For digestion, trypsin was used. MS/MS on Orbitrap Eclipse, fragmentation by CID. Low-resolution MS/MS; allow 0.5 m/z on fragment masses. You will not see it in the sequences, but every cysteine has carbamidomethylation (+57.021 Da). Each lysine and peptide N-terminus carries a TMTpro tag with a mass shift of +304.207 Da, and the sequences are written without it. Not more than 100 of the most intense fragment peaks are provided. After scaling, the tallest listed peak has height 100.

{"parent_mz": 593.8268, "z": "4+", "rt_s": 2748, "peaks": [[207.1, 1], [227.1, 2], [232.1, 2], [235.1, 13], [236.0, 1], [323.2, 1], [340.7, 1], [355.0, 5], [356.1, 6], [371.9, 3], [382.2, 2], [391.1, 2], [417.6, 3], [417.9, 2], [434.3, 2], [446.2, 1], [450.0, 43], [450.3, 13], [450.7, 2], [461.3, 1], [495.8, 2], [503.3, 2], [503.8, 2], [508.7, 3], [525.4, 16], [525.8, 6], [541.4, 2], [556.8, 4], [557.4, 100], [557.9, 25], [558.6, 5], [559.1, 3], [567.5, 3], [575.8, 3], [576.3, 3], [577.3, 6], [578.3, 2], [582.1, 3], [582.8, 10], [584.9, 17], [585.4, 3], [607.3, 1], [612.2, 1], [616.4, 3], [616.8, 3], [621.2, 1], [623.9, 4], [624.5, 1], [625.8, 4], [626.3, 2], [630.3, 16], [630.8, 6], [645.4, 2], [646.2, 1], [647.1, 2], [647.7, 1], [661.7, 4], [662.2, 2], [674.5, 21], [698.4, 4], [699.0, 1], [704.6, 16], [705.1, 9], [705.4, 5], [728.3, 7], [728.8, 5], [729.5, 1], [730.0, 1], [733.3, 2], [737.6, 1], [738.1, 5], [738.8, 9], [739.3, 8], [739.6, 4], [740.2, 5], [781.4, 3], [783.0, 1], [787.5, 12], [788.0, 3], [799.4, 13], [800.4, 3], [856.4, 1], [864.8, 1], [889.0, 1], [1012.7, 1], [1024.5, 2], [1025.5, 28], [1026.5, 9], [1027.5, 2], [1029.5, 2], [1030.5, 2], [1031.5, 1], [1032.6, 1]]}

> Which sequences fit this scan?
EYTTPEPHPSGARPPK (confidence 99%)

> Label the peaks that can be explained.
450.0: y10³⁺; 525.4: y12³⁺; 557.4: y8²⁺; 625.8: y9²⁺; 630.3: b8²⁺; 674.5: y10²⁺; 698.4: b3; 738.8: y11²⁺; 781.4: b4-H2O; 787.5: y12²⁺; 799.4: b4; 800.4: b4 isotope; 1025.5: b6; 1026.5: b6 isotope